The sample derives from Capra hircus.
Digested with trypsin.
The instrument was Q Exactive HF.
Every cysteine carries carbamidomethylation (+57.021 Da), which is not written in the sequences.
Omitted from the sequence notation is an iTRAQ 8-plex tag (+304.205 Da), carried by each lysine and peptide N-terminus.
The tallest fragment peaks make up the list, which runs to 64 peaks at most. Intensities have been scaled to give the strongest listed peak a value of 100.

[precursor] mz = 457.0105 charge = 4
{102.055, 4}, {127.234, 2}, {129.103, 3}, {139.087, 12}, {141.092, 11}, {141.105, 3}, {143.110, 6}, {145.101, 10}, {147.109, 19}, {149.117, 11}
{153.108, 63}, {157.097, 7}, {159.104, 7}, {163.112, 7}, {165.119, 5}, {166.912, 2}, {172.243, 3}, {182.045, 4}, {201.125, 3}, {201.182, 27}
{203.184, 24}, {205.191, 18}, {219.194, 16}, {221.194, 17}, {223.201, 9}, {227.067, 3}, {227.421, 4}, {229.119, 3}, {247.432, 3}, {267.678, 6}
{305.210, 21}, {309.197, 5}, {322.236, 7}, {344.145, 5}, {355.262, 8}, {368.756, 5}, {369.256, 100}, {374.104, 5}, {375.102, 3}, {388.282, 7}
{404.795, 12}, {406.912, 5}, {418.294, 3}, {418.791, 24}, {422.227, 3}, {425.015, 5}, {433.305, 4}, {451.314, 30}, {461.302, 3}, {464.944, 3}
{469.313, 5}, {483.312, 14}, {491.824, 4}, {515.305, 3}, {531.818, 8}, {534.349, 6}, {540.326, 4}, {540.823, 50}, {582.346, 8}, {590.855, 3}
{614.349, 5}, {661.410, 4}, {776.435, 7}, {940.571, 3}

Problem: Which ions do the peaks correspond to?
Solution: 102.055 is imm(E); 305.210 is cleaved tag; 369.256 is b1^2; 418.791 is b2^2; 433.305 is y1-H2O; 451.314 is y1; 483.312 is b3^2; 531.818 is b4-H2O^2; 534.349 is y2-CH4SO; 540.823 is b4^2

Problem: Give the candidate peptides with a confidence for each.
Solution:
1. KVEDM[+15.9949]M[+15.9949]K: confident, 99%

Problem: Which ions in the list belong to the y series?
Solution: y1.

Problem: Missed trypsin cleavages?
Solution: missed=1; after K1.